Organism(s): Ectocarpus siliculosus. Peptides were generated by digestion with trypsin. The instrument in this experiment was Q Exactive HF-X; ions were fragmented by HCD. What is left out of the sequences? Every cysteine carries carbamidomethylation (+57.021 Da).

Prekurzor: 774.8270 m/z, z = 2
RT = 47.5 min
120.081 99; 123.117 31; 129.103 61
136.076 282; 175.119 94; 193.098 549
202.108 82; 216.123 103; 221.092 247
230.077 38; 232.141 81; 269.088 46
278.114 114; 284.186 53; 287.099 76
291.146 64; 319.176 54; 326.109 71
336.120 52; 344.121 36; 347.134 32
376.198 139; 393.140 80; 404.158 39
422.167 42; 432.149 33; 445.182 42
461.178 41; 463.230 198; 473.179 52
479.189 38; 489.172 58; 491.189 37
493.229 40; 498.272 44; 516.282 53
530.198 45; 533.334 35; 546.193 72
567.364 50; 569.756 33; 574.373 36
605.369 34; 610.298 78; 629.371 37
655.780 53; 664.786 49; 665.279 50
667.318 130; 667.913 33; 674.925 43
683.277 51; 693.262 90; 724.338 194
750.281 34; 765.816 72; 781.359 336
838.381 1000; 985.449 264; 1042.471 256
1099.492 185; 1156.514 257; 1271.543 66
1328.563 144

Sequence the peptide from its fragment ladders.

At charge 2+, a precursor m/z of 774.8270 gives a neutral mass of 1547.639 Da.

We read the y series from the C-terminus, starting from water plus a proton (19.018):
y1 175.119: +156.101 = R
y2 232.141: +57.022 = G
y3 319.176: +87.035 = S
y4 376.198: +57.022 = G
y5 463.230: +87.032 = S
y6 610.298: +147.068 = F
y7 667.318: +57.020 = G
y8 724.338: +57.020 = G
y9 781.359: +57.021 = G
y10 838.381: +57.022 = G
y11 985.449: +147.068 = F
y12 1042.471: +57.022 = G
y13 1099.492: +57.021 = G
y14 1156.514: +57.022 = G
y15 1271.543: +115.029 = D
y16 1328.563: +57.020 = G
Final y -> MH+: 220.08 = a gap (could be G + Y, in either order)

Reading the b ions from the N-terminus, with a proton (1.007) as the start:
b2 221.092: +220.085 = a gap (could be G + Y, in either order)
b3 278.114: +57.022 = G
b4 393.140: +115.026 = D

These steps get as far as (220.085 Da)GDGGGFGGGGFSGSGR, leaving the gaps open.

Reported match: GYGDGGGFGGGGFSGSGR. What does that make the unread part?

220.085: GY, 220.085 by calculation
The whole peptide comes to 1547.639 Da, against 1547.639 measured.

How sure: 0.99
Explained peaks: 838.381 y10, 193.098 a2, 781.359 y9, 136.076 imm Y, 985.449 y11, 1156.514 y14, 1042.471 y12, 221.092 b2, 463.230 y5, 724.338 y8, 1099.492 y13, 1328.563 y16, 376.198 y4, 667.318 y7, 278.114 b3, 120.081 imm F, 175.119 y1, 693.262 b8-H2O, 232.141 y2, 393.140 b4, 610.298 y6, 287.099 internal GDGG, 546.193 b7-H2O, 765.816 precursor-H2O 2+, 1271.543 y15, 489.172 b6-H2O, 319.176 y3, 655.780 y16-H2O 2+, 336.120 internal YGD, 664.786 y16 2+, 493.229 y11 2+, 230.077 internal GDG, 750.281 b9-H2O, 432.149 b5-H2O, 569.756 y14-H2O 2+